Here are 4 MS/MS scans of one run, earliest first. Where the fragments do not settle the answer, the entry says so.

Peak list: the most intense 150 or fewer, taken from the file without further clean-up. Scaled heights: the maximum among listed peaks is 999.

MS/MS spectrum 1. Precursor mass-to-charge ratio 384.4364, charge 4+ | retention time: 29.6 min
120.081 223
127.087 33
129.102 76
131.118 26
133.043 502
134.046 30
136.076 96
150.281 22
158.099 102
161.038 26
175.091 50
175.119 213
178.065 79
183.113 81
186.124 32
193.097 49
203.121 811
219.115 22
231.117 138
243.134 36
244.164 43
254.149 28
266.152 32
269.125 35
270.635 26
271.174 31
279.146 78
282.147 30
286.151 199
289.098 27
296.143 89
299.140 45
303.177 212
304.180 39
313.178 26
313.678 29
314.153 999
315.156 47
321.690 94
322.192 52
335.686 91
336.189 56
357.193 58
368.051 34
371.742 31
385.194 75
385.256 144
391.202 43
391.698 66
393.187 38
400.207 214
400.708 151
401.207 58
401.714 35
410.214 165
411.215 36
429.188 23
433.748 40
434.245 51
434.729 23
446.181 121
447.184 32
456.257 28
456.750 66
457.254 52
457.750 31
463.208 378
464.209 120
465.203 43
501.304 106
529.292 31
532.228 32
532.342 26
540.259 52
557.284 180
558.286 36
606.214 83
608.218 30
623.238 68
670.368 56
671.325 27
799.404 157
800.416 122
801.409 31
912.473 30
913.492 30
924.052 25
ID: KGSHFIELC[Carbamidomethyl]C[Carbamidomethyl]QR
Match confidence: near certain
Also possible: -
Molecular formula: C64H103N21O19S2 | Calculated monoisotopic mass: 1533.7181 Da | Precursor neutral mass: 1533.716 Da
Peak identities:
m/z 120.081: imm. F
m/z 133.043: imm. C(cam)
m/z 134.046: imm. C(cam) isotope
m/z 175.119: y1
m/z 186.124: b2
m/z 270.635: b5-NH3 2+
m/z 279.146: b5 2+
m/z 286.151: y2-NH3
m/z 303.177: y2
m/z 304.180: y2 isotope
m/z 335.686: b6 2+
m/z 336.189: b6 2+ isotope
m/z 391.202: b7-H2O 2+
m/z 391.698: b7-NH3 2+
m/z 393.187: b4-NH3
m/z 400.207: b7 2+
m/z 400.708: b7 2+ isotope
m/z 401.207: b7 2+ 2nd isotope
m/z 410.214: b4
m/z 411.215: b4 isotope
m/z 429.188: internal-GSHF
m/z 446.181: y3-NH3
m/z 447.184: y3-NH3 isotope
m/z 456.750: b8 2+
m/z 457.254: b8 2+ isotope
m/z 463.208: y3
m/z 464.209: y3 isotope
m/z 540.259: b5-NH3
m/z 557.284: b5
m/z 558.286: b5 isotope
m/z 606.214: y4-NH3
m/z 623.238: y4
m/z 670.368: b6
m/z 799.404: b7

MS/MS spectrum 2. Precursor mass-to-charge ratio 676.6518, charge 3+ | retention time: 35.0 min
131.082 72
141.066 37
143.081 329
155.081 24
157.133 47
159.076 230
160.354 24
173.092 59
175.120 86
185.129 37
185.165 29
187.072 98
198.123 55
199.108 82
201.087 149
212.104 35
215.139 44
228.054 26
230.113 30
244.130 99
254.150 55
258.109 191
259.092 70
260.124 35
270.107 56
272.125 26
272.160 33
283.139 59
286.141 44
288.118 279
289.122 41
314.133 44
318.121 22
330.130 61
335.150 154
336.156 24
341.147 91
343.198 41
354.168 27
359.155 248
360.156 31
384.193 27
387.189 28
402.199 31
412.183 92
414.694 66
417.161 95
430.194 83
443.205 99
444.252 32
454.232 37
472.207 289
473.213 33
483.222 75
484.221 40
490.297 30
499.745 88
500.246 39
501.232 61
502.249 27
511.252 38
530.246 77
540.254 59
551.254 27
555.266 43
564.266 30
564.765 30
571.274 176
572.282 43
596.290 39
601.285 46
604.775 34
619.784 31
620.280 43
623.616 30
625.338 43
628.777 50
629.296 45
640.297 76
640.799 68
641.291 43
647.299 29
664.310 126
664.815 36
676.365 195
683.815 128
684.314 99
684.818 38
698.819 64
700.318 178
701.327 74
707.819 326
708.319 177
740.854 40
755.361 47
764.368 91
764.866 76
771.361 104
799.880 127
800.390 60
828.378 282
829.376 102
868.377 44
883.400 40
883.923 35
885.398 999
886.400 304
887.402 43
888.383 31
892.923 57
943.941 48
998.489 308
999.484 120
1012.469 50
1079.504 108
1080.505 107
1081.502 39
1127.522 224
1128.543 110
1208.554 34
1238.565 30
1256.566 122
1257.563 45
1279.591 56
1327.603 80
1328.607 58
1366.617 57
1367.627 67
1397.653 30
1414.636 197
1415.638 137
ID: AATGEAISAEELGGAEVHC[Carbamidomethyl]R
Match confidence: likely
Also possible: -
Precursor neutral mass: 2026.934 Da
Peak identities:
m/z 131.082: internal-TG-CO
m/z 141.066: internal-TG-H2O
m/z 143.081: b2
m/z 155.081: internal-AT-H2O
m/z 157.133: internal-AI-CO
m/z 159.076: internal-TG
m/z 173.092: internal-AT
m/z 175.120: y1
m/z 185.129: internal-AI
m/z 187.072: internal-GE
m/z 201.087: internal-EA
m/z 212.104: internal-ATG-H2O
m/z 230.113: internal-ATG
m/z 244.130: b3
m/z 254.150: internal-AIS-H2O
m/z 258.109: internal-GEA
m/z 259.092: internal-EE
m/z 270.107: internal-TGE-H2O
m/z 272.160: internal-AIS
m/z 283.139: b4-H2O
m/z 286.141: y4 2+
m/z 288.118: internal-TGE
m/z 289.122: internal-TGE isotope
m/z 318.121: y2-NH3
m/z 330.130: internal-AEE
m/z 335.150: y2
m/z 336.156: y2 isotope
m/z 343.198: internal-AISA
m/z 359.155: internal-ATGE
m/z 360.156: internal-ATGE isotope
m/z 402.199: a5
m/z 412.183: b5-H2O
m/z 414.694: y7 2+
m/z 417.161: internal-SAEE
m/z 430.194: b5
m/z 443.205: y8 2+
m/z 472.207: y3
m/z 473.213: y3 isotope
m/z 483.222: b6-H2O
m/z 484.221: b6-H2O isotope
m/z 499.745: y9 2+
m/z 500.246: y9 2+ isotope
m/z 501.232: b6
m/z 555.266: y10-H2O 2+
m/z 564.266: y10 2+
m/z 564.765: y10 2+ isotope
m/z 571.274: y4
m/z 572.282: y4 isotope
m/z 619.784: y11-H2O 2+
m/z 620.280: y11-NH3 2+
m/z 628.777: y11 2+
m/z 629.296: y18 3+
m/z 664.310: y12 2+
m/z 664.815: y12 2+ isotope
m/z 698.819: y13-H2O 2+
m/z 700.318: y5
m/z 701.327: y5 isotope
m/z 707.819: y13 2+
m/z 708.319: y13 2+ isotope
m/z 755.361: y14-H2O 2+
m/z 764.368: y14 2+
m/z 764.866: y14 2+ isotope
m/z 771.361: y6
m/z 799.880: y15 2+
m/z 828.378: y7
m/z 829.376: y7 isotope
m/z 868.377: y8-NH3
m/z 883.400: b10-H2O
m/z 883.923: y17-H2O 2+
m/z 885.398: y8
m/z 886.400: y8 isotope
m/z 887.402: y8 2nd isotope
m/z 892.923: y17 2+
m/z 998.489: y9
m/z 999.484: y9 isotope
m/z 1012.469: b11-H2O
m/z 1127.522: y10
m/z 1238.565: y11-H2O
m/z 1256.566: y11
m/z 1257.563: y11 isotope
m/z 1327.603: y12
m/z 1328.607: y12 isotope
m/z 1414.636: y13
m/z 1415.638: y13 isotope

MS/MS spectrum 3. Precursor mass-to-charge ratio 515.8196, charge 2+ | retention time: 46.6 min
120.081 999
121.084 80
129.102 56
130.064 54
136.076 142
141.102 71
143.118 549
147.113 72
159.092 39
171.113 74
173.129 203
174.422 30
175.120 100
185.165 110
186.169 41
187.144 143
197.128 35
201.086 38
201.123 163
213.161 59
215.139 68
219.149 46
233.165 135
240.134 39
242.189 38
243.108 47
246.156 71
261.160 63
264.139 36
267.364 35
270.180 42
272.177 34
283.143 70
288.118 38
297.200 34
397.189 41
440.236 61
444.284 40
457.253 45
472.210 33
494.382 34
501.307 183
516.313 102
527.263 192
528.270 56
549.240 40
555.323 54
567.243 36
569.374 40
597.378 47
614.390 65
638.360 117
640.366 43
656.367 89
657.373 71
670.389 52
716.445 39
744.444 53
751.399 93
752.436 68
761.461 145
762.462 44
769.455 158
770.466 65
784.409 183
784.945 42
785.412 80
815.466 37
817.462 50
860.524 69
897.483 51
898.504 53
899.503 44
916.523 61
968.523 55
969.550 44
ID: GIVFIGPSIK
Match confidence: very likely
Also possible: -
Molecular formula: C50H83N11O12 | Calculated monoisotopic mass: 1029.6223 Da | Precursor neutral mass: 1029.625 Da
Peak identities:
m/z 120.081: imm. F
m/z 121.084: imm. F isotope
m/z 129.102: y1-H2O
m/z 143.118: a2
m/z 147.113: y1
m/z 171.113: b2
m/z 242.189: a3
m/z 270.180: b3
m/z 444.284: y4
m/z 501.307: y5
m/z 614.390: y6
m/z 744.444: y7-NH3
m/z 761.461: y7
m/z 762.462: y7 isotope
m/z 860.524: y8

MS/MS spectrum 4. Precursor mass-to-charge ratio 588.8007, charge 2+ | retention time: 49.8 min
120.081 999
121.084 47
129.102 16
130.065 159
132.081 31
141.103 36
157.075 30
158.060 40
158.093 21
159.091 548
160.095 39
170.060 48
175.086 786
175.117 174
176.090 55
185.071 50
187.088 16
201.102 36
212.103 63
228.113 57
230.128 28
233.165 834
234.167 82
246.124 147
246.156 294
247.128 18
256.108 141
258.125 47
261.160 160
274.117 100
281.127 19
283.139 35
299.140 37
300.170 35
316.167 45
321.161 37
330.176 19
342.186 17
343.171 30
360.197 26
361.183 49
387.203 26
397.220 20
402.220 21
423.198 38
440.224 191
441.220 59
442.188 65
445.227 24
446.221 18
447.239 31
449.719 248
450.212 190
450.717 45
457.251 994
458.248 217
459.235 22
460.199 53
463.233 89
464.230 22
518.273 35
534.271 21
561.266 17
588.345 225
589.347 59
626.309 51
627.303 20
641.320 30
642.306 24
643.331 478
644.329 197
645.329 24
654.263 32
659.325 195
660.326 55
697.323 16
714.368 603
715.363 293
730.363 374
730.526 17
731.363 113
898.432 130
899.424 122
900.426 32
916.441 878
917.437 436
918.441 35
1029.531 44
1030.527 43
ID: FLW[Oxidation]AWPNAR
Match confidence: long shot
Also possible: FIW[Oxidation]AWPNAR [long shot]
Mass alone cannot separate the I and L versions.
Precursor neutral mass: 1175.587 Da
Peak identities for the first candidate:
m/z 120.081: imm. F
m/z 121.084: imm. F isotope
m/z 158.093: y1-NH3
m/z 159.091: imm. W
m/z 160.095: imm. W isotope
m/z 175.117: y1
m/z 212.103: internal-PN
m/z 230.128: internal-AW-CO
m/z 233.165: a2
m/z 234.167: a2 isotope
m/z 246.124: internal-W[Oxidation]A-CO
m/z 246.156: y2
m/z 247.128: internal-W[Oxidation]A-CO isotope
m/z 258.125: internal-AW
m/z 261.160: b2
m/z 274.117: internal-W[Oxidation]A
m/z 283.139: internal-PNA
m/z 316.167: internal-LW[Oxidation]
m/z 342.186: y3-H2O
m/z 343.171: y3-NH3
m/z 360.197: y3
m/z 387.203: internal-LW[Oxidation]A
m/z 440.224: y4-NH3
m/z 445.227: b3-H2O
m/z 450.212: y7-NH3 2+
m/z 450.717: y7-NH3 2+ isotope
m/z 457.251: y4
m/z 460.199: internal-W[Oxidation]AW
m/z 463.233: b3
m/z 534.271: b4
m/z 626.309: y5-NH3
m/z 643.331: y5
m/z 644.329: y5 isotope
m/z 645.329: y5 2nd isotope
m/z 714.368: y6
m/z 899.424: y7-NH3
m/z 900.426: y7-NH3 isotope
m/z 916.441: y7
m/z 917.437: y7 isotope
m/z 918.441: y7 2nd isotope
m/z 1029.531: y8
m/z 1030.527: y8 isotope

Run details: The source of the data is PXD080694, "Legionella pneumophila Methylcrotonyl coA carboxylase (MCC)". The study's record names Legionella pneumophila subsp. pneumophila and Legionella pneumophila subsp. pneumophila str. Philadelphia 1. The peptides result from digestion with trypsin. Source instrument: Orbitrap Exploris 240.